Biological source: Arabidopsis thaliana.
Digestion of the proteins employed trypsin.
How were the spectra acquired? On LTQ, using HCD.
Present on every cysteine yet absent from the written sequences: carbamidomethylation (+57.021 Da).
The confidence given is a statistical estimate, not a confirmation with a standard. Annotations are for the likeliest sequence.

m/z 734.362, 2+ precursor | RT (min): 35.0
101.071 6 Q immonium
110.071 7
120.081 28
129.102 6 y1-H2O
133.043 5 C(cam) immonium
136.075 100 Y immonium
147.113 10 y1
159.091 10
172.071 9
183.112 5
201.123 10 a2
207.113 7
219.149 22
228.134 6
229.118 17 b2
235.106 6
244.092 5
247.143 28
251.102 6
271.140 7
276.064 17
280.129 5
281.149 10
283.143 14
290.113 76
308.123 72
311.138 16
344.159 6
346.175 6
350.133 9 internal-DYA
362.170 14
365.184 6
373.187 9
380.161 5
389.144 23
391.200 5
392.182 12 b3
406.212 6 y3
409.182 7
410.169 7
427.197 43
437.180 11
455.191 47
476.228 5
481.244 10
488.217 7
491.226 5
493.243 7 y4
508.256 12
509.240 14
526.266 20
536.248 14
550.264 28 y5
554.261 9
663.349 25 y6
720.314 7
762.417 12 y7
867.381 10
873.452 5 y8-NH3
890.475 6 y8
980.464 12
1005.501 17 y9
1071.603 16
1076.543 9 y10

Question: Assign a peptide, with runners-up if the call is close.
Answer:
#1 LDYADQVLGSCVK, probability 99%

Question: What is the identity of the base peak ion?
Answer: The ion Y immonium accounts for m/z 136.075: the immonium ion of tyrosine.

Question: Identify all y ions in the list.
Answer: y1, y3, y4, y5, y6, y7, y8, y9 and y10.

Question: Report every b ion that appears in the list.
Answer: b2 and b3.

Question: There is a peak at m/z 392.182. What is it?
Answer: m/z 392.182 is due to b3, that is, the first 3 residues (LDY), charge 1+.